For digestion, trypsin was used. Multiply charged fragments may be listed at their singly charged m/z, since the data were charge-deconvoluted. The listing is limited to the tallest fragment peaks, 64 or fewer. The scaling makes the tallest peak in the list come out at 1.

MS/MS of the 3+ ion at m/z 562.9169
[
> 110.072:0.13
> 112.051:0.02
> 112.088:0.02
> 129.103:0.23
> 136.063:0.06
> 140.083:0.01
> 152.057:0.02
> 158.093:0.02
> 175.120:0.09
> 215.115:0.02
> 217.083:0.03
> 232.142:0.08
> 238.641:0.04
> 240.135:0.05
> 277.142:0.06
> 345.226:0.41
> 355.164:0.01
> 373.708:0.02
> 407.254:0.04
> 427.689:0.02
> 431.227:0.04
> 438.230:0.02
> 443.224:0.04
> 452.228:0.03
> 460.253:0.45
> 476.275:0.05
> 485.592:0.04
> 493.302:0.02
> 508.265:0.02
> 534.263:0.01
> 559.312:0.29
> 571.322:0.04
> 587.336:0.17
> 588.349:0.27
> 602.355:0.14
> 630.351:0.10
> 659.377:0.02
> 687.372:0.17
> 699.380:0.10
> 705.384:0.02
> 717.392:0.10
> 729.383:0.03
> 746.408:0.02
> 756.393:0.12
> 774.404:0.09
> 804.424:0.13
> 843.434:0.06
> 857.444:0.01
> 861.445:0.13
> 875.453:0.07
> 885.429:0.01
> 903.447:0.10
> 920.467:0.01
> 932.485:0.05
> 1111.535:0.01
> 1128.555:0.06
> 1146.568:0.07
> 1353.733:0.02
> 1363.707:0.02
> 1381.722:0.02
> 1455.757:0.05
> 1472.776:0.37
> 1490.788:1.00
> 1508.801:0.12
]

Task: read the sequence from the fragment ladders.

The 3+ precursor ion, m/z 562.9169, has neutral mass 1685.729 Da.

Stepping through the y ions from the C-terminus, beginning from water plus a proton (19.018):
y1 175.120: +156.102 = R
y2 232.142: +57.022 = G
y3 345.226: +113.084 = L/I
y4 460.253: +115.027 = D
y5 588.349: +128.096 = K
y6 717.392: +129.043 = E
y7 804.424: +87.032 = S
y8 861.445: +57.021 = G
y9 932.485: +71.040 = A
Gap between the last y ion and the whole peptide (MH+): 754.25 = a stretch that the mass alone does not identify

Combined: (754.25 Da)AGSEKDLGR. These steps give only the mass of each gap. Read L as L or I.

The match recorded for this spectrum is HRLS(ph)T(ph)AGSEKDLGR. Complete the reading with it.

754.25: HRLS(ph)T(ph), 754.256 by calculation
Total: 1685.729 Da calculated, 1685.729 Da from the precursor.

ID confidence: 99%
What each peak is: {"H immonium": 110.072, "R-NH3 immonium": 112.088, "y1-NH3": 158.093, "y1": 175.120, "y2-NH3": 215.115, "y2": 232.142, "b4-H3PO4++": 238.641, "b2-NH3": 277.142, "y3": 345.226, "b3": 407.254, "y8++": 431.227, "y4-NH3": 443.224, "y4": 460.253, "b4-H3PO4": 476.275, "y10-H3PO4++": 508.265, "y5-NH3": 571.322, "y5": 588.349, "y6-H2O": 699.380, "y6": 717.392, "y7": 804.424, "y8-H2O": 843.434, "y8": 861.445, "y9": 932.485}